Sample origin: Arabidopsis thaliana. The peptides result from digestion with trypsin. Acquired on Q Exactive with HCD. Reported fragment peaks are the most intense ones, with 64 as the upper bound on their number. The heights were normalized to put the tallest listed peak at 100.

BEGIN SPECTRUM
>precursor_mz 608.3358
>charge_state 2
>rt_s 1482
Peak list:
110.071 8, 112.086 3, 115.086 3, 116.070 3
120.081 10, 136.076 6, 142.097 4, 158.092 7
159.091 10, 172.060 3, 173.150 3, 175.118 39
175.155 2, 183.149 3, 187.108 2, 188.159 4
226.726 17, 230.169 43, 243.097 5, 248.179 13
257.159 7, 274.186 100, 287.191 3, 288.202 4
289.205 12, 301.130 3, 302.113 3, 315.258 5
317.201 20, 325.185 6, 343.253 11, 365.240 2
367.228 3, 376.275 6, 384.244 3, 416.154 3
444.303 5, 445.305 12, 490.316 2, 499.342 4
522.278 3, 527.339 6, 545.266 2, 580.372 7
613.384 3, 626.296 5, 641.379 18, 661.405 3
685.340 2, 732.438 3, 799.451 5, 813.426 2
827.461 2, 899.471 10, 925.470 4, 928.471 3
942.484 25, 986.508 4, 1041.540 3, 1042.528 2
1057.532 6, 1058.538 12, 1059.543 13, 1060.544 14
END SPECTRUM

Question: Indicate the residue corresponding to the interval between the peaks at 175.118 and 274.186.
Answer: Subtraction gives 99.068, which matches the residue mass of valine (V) (99.068).

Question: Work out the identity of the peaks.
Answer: 175.118 (y1 +R), 274.186 (y2 +V), 899.471 (y7), 317.201 (b1 +[TMT6plex]-S), 527.339 (b3 +PL), 641.379 (b4 +N), 827.461 (b5 +W), 942.484 (b6 +D), 158.092 (y1-17), 257.159 (y2-17), 289.205 (a1), 499.342 (a3), 613.384 (a4), 799.451 (a5), 301.130 (internal NW), 302.113 (internal WD), 325.185 (internal PLN), 416.154 (internal NWD), 626.296 (internal PLNWD), 112.086 (imm R-17), 159.091 (imm W), 230.169 (cleaved tag)

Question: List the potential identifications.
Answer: {"[TMT6plex]-SPLNWDVR": "99%"}

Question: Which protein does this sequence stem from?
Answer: Probable inactive receptor kinase At1g48480 (RKL1, Q9LP77), residues 464 to 471; the same sequence is also encoded elsewhere (other genes: 1).

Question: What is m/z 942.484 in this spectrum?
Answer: Identity of m/z 942.484: b6 - the first 6 residues (SPLNWD), charge 1+.

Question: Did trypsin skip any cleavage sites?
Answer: Count: 0.